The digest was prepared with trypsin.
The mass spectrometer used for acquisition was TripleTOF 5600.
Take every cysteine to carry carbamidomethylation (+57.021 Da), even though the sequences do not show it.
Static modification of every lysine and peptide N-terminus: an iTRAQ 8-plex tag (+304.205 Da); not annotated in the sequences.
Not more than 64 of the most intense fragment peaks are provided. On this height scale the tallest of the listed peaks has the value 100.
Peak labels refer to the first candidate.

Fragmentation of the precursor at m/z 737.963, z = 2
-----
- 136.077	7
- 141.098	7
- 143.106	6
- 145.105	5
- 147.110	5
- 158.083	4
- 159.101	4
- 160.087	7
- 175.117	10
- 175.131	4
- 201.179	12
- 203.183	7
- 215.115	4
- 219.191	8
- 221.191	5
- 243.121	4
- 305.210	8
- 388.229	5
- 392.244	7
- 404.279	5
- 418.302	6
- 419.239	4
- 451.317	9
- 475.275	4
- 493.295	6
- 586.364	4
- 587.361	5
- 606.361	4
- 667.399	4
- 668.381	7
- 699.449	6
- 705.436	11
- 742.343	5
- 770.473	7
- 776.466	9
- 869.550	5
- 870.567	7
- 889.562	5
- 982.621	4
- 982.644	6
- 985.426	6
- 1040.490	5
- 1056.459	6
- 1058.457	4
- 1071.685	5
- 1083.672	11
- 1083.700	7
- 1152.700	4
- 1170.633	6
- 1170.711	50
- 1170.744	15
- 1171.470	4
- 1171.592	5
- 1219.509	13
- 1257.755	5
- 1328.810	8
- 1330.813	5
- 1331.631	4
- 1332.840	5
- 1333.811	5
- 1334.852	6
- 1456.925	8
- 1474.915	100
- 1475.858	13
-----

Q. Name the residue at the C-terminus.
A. Arginine (R)

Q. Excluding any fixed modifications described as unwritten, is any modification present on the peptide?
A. No, nothing to report.

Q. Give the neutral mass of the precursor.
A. 1473.911 Da, found by subtracting 1.00728 from the m/z and multiplying the difference by 2.

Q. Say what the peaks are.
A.
  175.12 y(1) +R
  388.23 y(4) +GVG
  586.36 y(6) +VV
  699.45 y(7) +I
  770.47 y(8) +A
  869.55 y(9) +V
  982.64 y(10) +L
  1083.70 y(11) +T
  392.24 b(1) +S
  493.30 b(2) +T
  705.44 b(4) +LV
  889.56 b(6) +AI
  215.12 y(2)-NH3
  475.28 b(2)-H2O
  1474.92 prec
  305.21 intact tag

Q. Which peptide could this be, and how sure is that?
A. STLVAIVVGVGR
Estimated probability: 99%

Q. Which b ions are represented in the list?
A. b1, b2, b4 and b6.